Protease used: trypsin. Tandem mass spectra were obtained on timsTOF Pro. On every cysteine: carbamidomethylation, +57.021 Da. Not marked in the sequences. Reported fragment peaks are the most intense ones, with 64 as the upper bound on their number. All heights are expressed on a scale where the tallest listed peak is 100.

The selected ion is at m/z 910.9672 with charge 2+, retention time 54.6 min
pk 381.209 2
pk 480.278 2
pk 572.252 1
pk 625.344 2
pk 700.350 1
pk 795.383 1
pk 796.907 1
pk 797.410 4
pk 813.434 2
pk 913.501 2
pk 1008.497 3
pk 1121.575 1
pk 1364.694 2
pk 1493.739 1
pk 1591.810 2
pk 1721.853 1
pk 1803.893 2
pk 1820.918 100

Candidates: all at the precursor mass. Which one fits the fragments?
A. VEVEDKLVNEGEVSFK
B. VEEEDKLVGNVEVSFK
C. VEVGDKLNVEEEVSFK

It's A: VEVEDKLVNEGEVSFK. In terms of matched b and y ions, the counts are 13 for A, 4 for B and 5 for C.

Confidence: very high, 99%
Annotated peaks:
* 381.21 = y3
* 480.28 = y4
* 572.25 = b5
* 625.34 = y11++
* 700.35 = b6
* 795.38 = y7
* 796.91 = y14++
* 813.43 = b7
* 1008.50 = y9
* 1121.58 = y10
* 1364.69 = y12
* 1493.74 = y13
* 1721.85 = y15
* 1820.92 = precursor